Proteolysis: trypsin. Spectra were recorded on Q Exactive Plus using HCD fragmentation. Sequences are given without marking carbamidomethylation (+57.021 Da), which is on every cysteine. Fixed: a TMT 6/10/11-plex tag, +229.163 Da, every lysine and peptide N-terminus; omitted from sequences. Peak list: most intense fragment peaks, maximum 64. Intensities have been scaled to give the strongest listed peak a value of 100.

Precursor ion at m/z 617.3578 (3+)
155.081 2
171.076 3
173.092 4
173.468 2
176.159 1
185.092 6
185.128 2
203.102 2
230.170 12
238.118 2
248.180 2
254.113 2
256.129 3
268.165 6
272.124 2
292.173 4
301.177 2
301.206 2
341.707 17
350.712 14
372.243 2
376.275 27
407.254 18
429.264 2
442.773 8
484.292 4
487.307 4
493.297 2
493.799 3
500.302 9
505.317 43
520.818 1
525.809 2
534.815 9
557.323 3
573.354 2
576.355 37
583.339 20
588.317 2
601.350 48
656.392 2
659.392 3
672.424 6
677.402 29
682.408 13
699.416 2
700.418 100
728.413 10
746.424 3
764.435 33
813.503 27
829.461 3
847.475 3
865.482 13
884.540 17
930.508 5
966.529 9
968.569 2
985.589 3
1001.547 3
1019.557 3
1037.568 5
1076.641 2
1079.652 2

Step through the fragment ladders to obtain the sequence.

Precursor record: m/z 617.3578 | charge 3+ | neutral mass 1849.052 Da.

y series, read from the C-terminus, starting from water plus a proton (19.018):
y1 376.275: +357.257 = K(+229.16)
y2 505.317: +129.042 = E
y3 576.355: +71.038 = A
y4 677.402: +101.047 = T
y5 764.435: +87.033 = S
y6 865.482: +101.047 = T
y7 966.529: +101.047 = T
y8 1037.568: +71.039 = A
Subtracting the last y ion from MH+: 812.49 = a gap, left open

Reading from the N-terminal end, the b series starts at a proton (1.007):
b1 301.206: +300.199 = A with the terminal +229.16
b2 372.243: +71.037 = A
b3 429.264: +57.021 = G
b4 500.302: +71.038 = A
b5 601.350: +101.048 = T
b6 700.418: +99.068 = V
b7 813.503: +113.085 = L/I
b8 884.540: +71.037 = A
b9 985.589: +101.049 = T

The match is the peptide AAGATVIATTSTAEK. Its calculated mass is 1849.056 Da. These steps cannot tell L from I.

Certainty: 0.99
Peaks accounted for: AT-H2O internal = 155.081, AT internal = 173.092, TT-H2O internal = 185.092, IA internal = 185.128, TT internal = 203.102, tag ion = 230.170, b_1 = 301.206, b_2 = 372.243, y_1 = 376.275, b_3 = 429.264, y_2-H2O = 487.307, b_4 = 500.302, y_2 = 505.317, a_5 = 573.354, y_3 = 576.355, b_5-H2O = 583.339, b_5 = 601.350, y_4-H2O = 659.392, a_6 = 672.424, y_4 = 677.402, b_6-H2O = 682.408, b_6 = 700.418, y_5-H2O = 746.424, y_5 = 764.435, b_7 = 813.503, y_6-H2O = 847.475, y_6 = 865.482, b_8 = 884.540, y_7 = 966.529, b_9 = 985.589, y_8-H2O = 1019.557, y_8 = 1037.568